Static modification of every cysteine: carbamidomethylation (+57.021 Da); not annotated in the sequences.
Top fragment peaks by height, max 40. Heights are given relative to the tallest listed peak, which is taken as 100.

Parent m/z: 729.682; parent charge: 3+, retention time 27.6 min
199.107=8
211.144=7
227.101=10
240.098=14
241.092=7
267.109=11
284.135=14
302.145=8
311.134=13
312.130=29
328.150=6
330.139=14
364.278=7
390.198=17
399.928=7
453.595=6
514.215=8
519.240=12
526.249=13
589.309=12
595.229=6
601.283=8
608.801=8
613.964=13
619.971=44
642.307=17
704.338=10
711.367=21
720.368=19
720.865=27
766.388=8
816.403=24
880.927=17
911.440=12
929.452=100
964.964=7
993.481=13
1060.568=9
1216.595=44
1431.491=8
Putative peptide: GGSGAPETGEKPASEKDLWDR
Reliability: 90%
Also possible: n/a
Modifications: none; Chemical formula: C92H143N27O35; Theoretical neutral mass: 2186.0240 Da; Explained intensity: 54%; Cleavages seen: 8 of 20; Organism: Chaetomium thermophilum; Order not fixed by the main ion series: G1-S3, T8-K11, P12-K16, L18-R21
Ions assigned:
- internal-PE-CO, 199.107
- internal-PE, 227.101
- b4-H2O, 241.092
- a5, 302.145
- b5-H2O, 312.130
- internal-PET, 328.150
- b5, 330.139
- internal-PETGE, 514.215
- y4, 589.309
- y10^2, 608.801
- internal-PETGEK, 642.307
- y5, 704.338
- y14^2, 816.403
- y15^2, 880.927
- y16^2, 929.452
- y17^2, 964.964
- y18^2, 993.481
- y10, 1216.595

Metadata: Species of origin: Thermochaetoides thermophila. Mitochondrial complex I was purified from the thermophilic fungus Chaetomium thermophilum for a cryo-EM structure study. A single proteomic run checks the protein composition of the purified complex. Conditions of this sample: material: purified mitochondrial complex I. The digestion used trypsin. Instrument: Orbitrap Fusion Lumos, HCD.